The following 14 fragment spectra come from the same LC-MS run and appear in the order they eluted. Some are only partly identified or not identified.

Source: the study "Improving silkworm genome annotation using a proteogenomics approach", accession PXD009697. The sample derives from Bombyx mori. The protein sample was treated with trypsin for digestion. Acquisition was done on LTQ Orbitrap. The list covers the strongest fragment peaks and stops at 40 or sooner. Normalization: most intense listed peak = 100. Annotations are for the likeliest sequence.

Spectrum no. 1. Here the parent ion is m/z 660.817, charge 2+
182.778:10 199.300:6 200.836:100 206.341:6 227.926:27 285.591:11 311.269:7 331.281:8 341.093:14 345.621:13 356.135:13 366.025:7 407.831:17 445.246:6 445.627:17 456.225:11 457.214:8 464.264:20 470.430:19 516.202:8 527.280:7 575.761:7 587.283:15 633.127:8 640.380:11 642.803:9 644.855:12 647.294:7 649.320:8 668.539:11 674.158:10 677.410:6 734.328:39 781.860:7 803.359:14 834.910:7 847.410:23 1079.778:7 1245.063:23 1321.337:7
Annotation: 575.761 y_10 2+ | 647.294 y_5 | 734.328 y_6 | 847.410 y_7
Candidates, best first:
- GLSSEISDDEIR (85%)

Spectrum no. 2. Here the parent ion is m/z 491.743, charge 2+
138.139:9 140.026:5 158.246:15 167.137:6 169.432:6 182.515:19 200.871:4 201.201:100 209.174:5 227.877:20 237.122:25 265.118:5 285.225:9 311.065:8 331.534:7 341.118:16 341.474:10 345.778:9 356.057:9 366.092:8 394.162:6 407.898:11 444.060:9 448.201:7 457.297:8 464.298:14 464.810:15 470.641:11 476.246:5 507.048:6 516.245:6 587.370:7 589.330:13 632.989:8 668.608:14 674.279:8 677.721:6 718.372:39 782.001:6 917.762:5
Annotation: 237.122 a_2 | 265.118 b_2 | 394.162 b_3 | 476.246 y_4 | 589.330 y_5 | 718.372 y_6
Candidates, best first:
- TYEIETAR (60%)

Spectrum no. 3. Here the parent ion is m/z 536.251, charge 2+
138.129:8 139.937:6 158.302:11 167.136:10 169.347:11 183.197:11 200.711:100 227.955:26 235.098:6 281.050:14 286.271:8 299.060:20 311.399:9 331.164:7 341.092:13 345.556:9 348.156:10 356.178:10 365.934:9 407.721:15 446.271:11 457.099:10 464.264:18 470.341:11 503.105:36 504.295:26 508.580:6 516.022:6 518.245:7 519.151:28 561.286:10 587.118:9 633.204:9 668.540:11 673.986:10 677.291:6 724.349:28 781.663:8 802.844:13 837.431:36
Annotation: 348.156 b_3 | 561.286 y_5 | 724.349 y_6 | 837.431 y_7
Candidates, best first:
- SM(+15.99)IYALDDK (30%)

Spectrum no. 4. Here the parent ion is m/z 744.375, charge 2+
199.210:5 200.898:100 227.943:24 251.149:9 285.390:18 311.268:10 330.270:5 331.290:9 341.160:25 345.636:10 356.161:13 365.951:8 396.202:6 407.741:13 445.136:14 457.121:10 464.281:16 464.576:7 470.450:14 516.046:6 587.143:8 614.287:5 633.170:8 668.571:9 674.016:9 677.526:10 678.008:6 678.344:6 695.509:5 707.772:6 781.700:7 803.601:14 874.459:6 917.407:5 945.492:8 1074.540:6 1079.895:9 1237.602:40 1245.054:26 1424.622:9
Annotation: 251.149 b_2 | 396.202 b_3-H2O | 614.287 b_5 | 874.459 y_8 | 945.492 y_9 | 1074.540 y_10 | 1237.602 y_11
Candidates, best first:
- HIYEASDAALQ(+0.98)LR (75%)

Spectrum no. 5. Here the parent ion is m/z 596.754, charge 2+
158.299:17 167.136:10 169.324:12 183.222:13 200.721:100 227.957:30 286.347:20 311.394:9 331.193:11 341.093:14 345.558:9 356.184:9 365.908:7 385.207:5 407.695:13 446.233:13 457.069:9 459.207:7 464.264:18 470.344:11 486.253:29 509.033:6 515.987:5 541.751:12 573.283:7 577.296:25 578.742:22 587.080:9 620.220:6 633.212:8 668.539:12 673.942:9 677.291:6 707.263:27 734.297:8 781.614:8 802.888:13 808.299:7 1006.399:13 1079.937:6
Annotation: 385.207 y_4 | 459.207 b_4 | 486.253 y_5 | 573.283 y_6 | 620.220 b_5 | 734.297 y_7 | 808.299 b_7 | 1006.399 b_9
Candidates, best first:
- SLEEC[+58.0055]STPTPA (85%)

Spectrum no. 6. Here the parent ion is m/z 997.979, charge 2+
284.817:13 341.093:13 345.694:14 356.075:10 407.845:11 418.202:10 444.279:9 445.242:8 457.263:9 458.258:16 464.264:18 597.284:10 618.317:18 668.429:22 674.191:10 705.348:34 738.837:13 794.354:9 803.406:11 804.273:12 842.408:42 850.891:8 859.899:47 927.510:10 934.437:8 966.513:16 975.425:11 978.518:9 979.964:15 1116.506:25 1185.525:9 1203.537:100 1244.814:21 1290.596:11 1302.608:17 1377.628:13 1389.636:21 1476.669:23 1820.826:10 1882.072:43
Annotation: 418.202 y_4 | 618.317 y_6 | 705.348 y_7 | 738.837 y_14 2+ | 794.354 y_15-H2O 2+ | 842.408 y_8 | 850.891 y_16-H2O 2+ | 859.899 y_16 2+ | 1116.506 y_10 | 1185.525 y_11-H2O | 1203.537 y_11 | 1290.596 b_11 | 1302.608 y_12 | 1377.628 b_12 | 1389.636 y_13 | 1476.669 y_14 | 1820.826 b_17
Candidates, best first:
- YILESSVSLC[+58.0055]HSSLGADR (90%)

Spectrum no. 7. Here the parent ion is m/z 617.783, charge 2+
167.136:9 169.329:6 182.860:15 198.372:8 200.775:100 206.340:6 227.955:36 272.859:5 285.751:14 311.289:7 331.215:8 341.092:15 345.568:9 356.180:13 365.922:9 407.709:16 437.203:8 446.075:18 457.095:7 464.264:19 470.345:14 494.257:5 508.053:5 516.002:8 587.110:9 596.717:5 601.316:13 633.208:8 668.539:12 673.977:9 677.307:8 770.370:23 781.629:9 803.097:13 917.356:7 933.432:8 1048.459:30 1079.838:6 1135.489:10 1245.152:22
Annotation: 494.257 y_4 | 770.370 y_6 | 933.432 y_7 | 1048.459 y_8 | 1135.489 y_9
Candidates, best first:
- VSDYFEQ(+0.98)FAK (85%)

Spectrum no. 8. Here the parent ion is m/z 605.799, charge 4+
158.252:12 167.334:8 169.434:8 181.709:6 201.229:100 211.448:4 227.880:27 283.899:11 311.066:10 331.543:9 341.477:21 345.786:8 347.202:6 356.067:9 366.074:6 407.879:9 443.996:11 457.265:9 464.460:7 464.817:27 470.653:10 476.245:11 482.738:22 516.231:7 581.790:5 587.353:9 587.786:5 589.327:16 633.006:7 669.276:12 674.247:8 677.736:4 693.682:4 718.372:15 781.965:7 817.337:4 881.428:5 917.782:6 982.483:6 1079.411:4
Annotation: 347.202 y_3 | 476.245 y_4 | 482.738 y_8-H2O 2+ | 589.327 y_5 | 718.372 y_6 | 881.428 y_7 | 982.483 y_8
Candidates, best first:
- NAC[+58.0055]EVQTFKKLDTYEIETAR via the M+3 peak (85%)

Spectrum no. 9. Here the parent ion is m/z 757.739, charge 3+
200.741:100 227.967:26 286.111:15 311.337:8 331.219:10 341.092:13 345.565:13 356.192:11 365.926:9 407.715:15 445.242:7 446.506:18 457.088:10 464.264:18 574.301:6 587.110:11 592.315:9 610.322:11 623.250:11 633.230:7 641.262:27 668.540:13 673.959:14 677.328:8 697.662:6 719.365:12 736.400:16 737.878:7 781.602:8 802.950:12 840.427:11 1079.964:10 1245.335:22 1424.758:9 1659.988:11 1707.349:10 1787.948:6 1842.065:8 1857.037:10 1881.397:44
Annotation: 464.264 y_8-H2O 2+ | 719.365 y_12 2+
Candidates, best first:
- LLDHILQPTM(+15.99)FEDIKEIAK via the M+1 peak (25%)
- LLDHILQ(+0.98)PTM(+15.99)FEDIKEIAK (10%)
The extra dalton could be deamidation or an isotope peak.

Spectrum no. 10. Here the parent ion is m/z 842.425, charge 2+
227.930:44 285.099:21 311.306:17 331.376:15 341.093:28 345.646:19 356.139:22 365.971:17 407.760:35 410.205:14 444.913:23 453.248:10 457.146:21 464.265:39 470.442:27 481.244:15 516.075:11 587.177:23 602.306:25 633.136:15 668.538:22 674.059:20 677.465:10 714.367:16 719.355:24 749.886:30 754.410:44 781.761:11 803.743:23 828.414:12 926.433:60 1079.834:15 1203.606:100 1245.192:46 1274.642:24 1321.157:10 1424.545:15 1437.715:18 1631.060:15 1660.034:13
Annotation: 410.205 b_3 | 453.248 a_4 | 481.244 b_4 | 602.306 y_11 2+ | 719.355 y_13 2+ | 1203.606 y_11 | 1274.642 y_12 | 1437.715 y_13
Candidates, best first:
- FVYAPDQ(+0.98)VIESSVTK (50%)

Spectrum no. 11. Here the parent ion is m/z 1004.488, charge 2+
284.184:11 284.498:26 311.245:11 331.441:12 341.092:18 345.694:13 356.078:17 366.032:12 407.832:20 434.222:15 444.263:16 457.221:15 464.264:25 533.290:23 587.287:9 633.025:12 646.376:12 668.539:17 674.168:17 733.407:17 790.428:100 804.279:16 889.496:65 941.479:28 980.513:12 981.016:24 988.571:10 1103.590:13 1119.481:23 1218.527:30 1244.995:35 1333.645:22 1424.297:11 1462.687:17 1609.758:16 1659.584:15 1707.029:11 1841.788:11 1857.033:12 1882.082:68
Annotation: 434.222 y_4 | 533.290 y_5 | 646.376 y_6 | 733.407 y_7 | 790.428 y_8 | 889.496 y_9 | 988.571 y_10 | 1103.590 y_11 | 1119.481 b_10 | 1333.645 y_13 | 1462.687 y_14 | 1609.758 y_15
Candidates, best first:
- VIGEFQ(+0.98)DDDVVGSIVTDAK (99%)

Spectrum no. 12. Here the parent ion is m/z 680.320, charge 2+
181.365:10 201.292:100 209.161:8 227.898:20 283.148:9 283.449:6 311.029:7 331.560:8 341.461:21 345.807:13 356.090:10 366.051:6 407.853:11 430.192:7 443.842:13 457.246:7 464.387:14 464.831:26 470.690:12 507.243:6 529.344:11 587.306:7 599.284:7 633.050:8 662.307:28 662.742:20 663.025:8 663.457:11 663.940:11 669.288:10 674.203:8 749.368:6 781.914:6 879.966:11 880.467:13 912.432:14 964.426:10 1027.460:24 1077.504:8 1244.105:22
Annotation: 430.192 b_5 | 507.243 y_4-H2O | 749.368 y_6-H2O | 912.432 y_7-H2O | 964.426 b_9 | 1027.460 y_8-H2O | 1077.504 b_10
Candidates, best first:
- GSGLN(+0.98)YQ(+0.98)LEIYT (50%)

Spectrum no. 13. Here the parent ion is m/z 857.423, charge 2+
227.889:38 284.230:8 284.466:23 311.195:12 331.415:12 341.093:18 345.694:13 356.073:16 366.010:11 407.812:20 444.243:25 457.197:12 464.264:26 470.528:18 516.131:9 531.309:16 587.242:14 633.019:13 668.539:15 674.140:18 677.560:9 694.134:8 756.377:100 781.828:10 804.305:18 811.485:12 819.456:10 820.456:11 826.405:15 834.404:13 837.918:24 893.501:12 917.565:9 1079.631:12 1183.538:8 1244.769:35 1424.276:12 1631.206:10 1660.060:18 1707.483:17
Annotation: 531.309 y_5 | 756.377 y_14 2+ | 820.456 y_8 | 1183.538 b_11
Candidates, best first:
- TTPDFANFFAAPSSIK (50%)

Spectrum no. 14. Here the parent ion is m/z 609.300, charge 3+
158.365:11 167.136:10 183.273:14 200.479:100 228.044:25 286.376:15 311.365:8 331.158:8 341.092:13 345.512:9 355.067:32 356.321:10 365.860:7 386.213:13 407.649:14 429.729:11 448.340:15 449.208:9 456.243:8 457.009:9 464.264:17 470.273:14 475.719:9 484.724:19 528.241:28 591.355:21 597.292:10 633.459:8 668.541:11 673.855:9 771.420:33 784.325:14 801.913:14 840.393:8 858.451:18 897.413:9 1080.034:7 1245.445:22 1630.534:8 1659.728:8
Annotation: 386.213 y_7 2+ | 429.729 y_8 2+ | 449.208 b_8 2+ | 456.243 y_9-H2O 2+ | 475.719 b_9-H2O 2+ | 484.724 b_9 2+ | 528.241 b_10 2+ | 771.420 y_7 | 784.325 b_7 | 840.393 b_16 2+ | 858.451 y_8 | 897.413 b_8
Candidates, best first:
- C[+58.0055]HLEGSVLASPLDDALK (65%)